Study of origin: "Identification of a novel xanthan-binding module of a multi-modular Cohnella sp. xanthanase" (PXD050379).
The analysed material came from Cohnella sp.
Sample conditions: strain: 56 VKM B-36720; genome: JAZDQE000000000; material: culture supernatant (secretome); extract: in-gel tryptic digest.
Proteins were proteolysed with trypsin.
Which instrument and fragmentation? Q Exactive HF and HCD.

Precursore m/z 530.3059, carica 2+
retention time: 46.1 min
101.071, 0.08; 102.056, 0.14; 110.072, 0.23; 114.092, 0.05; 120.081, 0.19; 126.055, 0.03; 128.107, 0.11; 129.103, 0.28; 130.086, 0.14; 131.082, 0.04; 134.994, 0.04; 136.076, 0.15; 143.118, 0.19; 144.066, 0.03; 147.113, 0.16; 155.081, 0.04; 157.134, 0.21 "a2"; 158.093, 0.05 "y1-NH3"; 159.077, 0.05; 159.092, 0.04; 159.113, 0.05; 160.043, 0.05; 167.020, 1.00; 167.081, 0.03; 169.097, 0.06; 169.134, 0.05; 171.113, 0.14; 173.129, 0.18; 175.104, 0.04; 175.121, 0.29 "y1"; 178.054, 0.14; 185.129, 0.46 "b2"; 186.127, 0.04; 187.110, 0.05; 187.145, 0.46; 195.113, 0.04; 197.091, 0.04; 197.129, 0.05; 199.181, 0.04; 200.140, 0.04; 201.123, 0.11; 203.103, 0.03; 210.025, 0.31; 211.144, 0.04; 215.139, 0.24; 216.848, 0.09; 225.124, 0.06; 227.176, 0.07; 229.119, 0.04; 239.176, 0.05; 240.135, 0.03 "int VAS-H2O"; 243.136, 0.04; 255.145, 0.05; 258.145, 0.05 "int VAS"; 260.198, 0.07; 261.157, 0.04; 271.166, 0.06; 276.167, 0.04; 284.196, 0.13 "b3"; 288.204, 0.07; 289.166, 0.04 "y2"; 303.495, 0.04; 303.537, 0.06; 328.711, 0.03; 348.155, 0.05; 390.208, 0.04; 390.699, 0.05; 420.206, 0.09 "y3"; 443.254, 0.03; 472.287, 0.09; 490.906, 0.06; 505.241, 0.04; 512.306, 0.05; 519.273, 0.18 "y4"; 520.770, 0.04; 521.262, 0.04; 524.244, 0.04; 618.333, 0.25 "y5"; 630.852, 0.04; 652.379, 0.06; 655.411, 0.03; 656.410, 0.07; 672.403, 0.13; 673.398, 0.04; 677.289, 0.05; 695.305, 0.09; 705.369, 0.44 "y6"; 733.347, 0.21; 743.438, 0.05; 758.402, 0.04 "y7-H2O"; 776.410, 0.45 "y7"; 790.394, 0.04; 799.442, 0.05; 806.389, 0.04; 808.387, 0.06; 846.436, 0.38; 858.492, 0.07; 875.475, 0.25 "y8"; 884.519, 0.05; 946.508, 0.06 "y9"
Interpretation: LAVASVVMNR
Match probability: 0.99
Modifications: none | Formula: C45H82N14O13S | Calculated monoisotopic mass: 1058.5906 Da | Precursor error: +6.2 ppm | Bond coverage: 9 of 9 | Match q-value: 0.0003 | Observed mass: 1058.597 Da | Residues whose order the peaks leave open: none